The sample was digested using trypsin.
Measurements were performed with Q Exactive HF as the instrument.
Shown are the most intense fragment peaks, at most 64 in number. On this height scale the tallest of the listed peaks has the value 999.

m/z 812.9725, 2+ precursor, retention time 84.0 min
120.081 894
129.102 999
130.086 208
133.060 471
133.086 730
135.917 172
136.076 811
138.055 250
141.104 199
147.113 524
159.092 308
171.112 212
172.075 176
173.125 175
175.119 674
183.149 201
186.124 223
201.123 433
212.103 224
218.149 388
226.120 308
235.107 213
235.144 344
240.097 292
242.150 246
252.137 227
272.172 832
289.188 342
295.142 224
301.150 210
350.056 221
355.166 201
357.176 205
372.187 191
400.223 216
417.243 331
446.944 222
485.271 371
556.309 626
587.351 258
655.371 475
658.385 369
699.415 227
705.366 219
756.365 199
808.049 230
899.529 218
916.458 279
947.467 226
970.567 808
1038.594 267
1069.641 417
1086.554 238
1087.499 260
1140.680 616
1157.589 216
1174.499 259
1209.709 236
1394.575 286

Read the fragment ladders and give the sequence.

The neutral mass of the precursor (m/z 812.9725, 2+) is 1623.930 Da.

y-ion series, C-terminus onward, starting at 19.018 (water plus a proton):
y1 147.113: +128.095 = K
y2 218.149: +71.036 = A
y3 289.188: +71.039 = A
y4 417.243: +128.055 = Q
y6 587.351: +170.108 = possibly A + V, or G + L/I
y7 658.385: +71.034 = A
y9 899.529: +241.144 = possibly L/I + Q
y10 970.567: +71.038 = A
y11 1069.641: +99.074 = V
y12 1140.680: +71.039 = A
Beyond the last y ion, up to the whole peptide (MH+): 484.26 = an open gap

b series (read from the N-terminus; start 1.007, a proton):
b2 186.124: +185.117 = possibly G + K
b3 301.150: +115.026 = D
b4 372.187: +71.037 = A
b5 485.271: +113.084 = L/I
b6 556.309: +71.038 = A
b7 655.371: +99.062 = V
b? 1038.594: +383.223 = an open gap

What the steps support is [gap 185.117]DALAVA[gap 241.144]A[gap 170.108]QAAK; they leave the rest open. Read L as L or I.

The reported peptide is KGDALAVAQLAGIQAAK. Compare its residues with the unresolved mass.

KG weighs 185.116, for the gap of 185.117.
QL weighs 241.143, for the gap of 241.144.
GI weighs 170.106, for the gap of 170.108.
The whole peptide comes to 1623.931 Da, against 1623.930 measured.

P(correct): 99%
Peak annotations: y1-H2O = 129.102, y1-NH3 = 130.086, y1 = 147.113, b2 = 186.124, y2-NH3 = 201.123, y2 = 218.149, AVA internal = 242.150, y3 = 289.188, b3 = 301.150, GDAL internal = 357.176, b4 = 372.187, y4-NH3 = 400.223, y4 = 417.243, b5 = 485.271, b6 = 556.309, y6 = 587.351, b7 = 655.371, y7 = 658.385, y9 = 899.529, y10 = 970.567, b11 = 1038.594, y11 = 1069.641, y12 = 1140.680